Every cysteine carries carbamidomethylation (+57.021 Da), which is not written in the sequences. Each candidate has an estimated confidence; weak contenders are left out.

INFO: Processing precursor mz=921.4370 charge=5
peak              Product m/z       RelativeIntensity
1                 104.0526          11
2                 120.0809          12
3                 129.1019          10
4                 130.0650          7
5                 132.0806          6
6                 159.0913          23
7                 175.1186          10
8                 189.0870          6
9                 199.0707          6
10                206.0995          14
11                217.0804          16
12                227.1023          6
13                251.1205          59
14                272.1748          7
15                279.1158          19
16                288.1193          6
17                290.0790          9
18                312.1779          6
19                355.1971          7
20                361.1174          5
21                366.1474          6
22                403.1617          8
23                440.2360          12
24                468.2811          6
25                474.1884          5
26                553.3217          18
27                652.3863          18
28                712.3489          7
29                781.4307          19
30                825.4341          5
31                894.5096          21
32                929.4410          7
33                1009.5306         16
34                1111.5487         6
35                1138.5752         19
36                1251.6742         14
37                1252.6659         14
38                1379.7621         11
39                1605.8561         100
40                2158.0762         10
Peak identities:
y1 +R: 175.1186
y2 +H: 312.1779
y3 +Q: 440.2360
y4 +I: 553.3217
y5 +V: 652.3863
y6 +E: 781.4307
y7 +L: 894.5096
y8 +D: 1009.5306
y9 +E: 1138.5752
y10 +L: 1251.6742
y11 +K: 1379.7621
y13 +PE: 1605.8561
y18 2+: 1111.5487
b2 +MF: 279.1158
b3 +S: 366.1474
a2: 251.1205
internal-SE-CO: 189.0870
internal-SE-H2O: 199.0707
internal-SE: 217.0804
internal-PE: 227.1023
internal-SEA: 288.1193
internal-CE: 290.0790
internal-PEK: 355.1971
internal-ACE: 361.1174
internal-CEL: 403.1617
internal-IPEK: 468.2811
internal-PEKLED: 712.3489
M immonium: 104.0526
F immonium: 120.0809
W immonium: 159.0913
Shortlist:
#1 MFSEADACELWIDEKEQWLNNM(ox)QIPEKLEDLEVIQHR - fairly confident, 90%
PTMs: oxidation on M22 | Bonds covered: 15 of 36 | Residues whose order the peaks leave open: M1-F2, E4-L19, N20-I24, P25-E26

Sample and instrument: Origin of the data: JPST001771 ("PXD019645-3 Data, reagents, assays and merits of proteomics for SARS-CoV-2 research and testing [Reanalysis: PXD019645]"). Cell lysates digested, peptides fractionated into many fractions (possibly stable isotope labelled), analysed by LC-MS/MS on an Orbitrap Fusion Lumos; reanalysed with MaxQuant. Sample conditions: material: cells. Digestion was done with trypsin. MS used: Orbitrap Fusion Lumos.